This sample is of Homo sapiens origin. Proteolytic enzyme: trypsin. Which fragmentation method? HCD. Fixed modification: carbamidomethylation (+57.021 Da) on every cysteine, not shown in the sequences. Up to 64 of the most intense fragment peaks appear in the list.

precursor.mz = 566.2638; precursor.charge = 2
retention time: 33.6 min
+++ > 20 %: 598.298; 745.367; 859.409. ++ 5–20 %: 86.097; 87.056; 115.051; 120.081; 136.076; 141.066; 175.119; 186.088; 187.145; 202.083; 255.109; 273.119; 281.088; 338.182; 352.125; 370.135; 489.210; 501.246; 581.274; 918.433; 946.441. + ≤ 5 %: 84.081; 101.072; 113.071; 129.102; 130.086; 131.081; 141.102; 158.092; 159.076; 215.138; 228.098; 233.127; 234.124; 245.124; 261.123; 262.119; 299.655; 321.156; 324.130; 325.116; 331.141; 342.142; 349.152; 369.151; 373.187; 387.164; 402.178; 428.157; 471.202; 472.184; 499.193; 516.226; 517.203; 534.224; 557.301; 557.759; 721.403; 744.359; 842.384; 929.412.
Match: GGASNFPYYR 0.99
Modifications: none; Elemental formula: C52H70N14O15; Calculated monoisotopic mass: 1130.5145 Da; Error: -1.3 ppm; Explained intensity: 74%; Bond coverage: 8 of 9; From protein: Zinc finger and BTB domain-containing protein 5 (ZBTB5, O15062); Measured neutral mass: 1130.513 Da; Order taken from the database: none
What each peak is:
y1: 175.119
y2: 338.182
y3: 501.246
y4: 598.298
y5: 745.367
y5^2: 373.187
y6: 859.409
y7: 946.441
b2: 115.051
b3: 186.088
b4: 273.119
b5: 387.164
y2-NH3: 321.156
y4-NH3: 581.274
y6-NH3: 842.384
y7-NH3: 929.412
b4-H2O: 255.109
b5-H2O: 369.151
b5-NH3: 370.135
b6-H2O: 516.226
b6-NH3: 517.203
a2: 87.056
a3: 158.092
a4: 245.124
internal-AS-CO: 131.081
internal-AS-H2O: 141.066
internal-AS: 159.076
internal-SN: 202.083
internal-PY-CO: 233.127
internal-NF-CO: 234.124
internal-PY: 261.123
internal-NF: 262.119
internal-SNF-H2O: 331.141
internal-SNF: 349.152
imm F: 120.081
imm Y: 136.076